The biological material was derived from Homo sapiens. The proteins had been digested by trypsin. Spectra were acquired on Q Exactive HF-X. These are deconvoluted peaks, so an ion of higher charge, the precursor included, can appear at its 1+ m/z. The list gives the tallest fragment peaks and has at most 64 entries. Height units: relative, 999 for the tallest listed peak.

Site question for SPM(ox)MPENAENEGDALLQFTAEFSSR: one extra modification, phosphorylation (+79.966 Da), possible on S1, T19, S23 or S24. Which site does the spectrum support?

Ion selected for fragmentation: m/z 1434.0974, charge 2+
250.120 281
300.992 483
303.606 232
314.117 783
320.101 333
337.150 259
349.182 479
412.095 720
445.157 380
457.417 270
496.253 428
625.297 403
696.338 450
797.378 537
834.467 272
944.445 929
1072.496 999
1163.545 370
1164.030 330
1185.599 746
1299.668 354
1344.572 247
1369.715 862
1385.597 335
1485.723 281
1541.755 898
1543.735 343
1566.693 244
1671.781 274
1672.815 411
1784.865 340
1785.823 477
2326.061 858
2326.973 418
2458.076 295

Ion evidence (y8 at 944.445, y9 at 1072.496 and y14 at 1541.755) fits S1, not T19. The observation of y8 at 944.445, y9 at 1072.496 and y14 at 1541.755 is consistent with S1 and inconsistent with S23. Compatible with y8 at 944.445, y9 at 1072.496 and y14 at 1541.755: S1. Not compatible: S24. Site = S1; peptide = S(ph)PM(ox)MPENAENEGDALLQFTAEFSSR.

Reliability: good
What each peak is: 1072.496 y9, 944.445 y8, 1541.755 y14, 1369.715 y12, 314.117 b3-98, 1185.599 y10, 412.095 b3, 797.378 y7, 349.182 y3, 696.338 y6, 496.253 y4, 625.297 y5, 445.157 b4-98, 1784.865 y16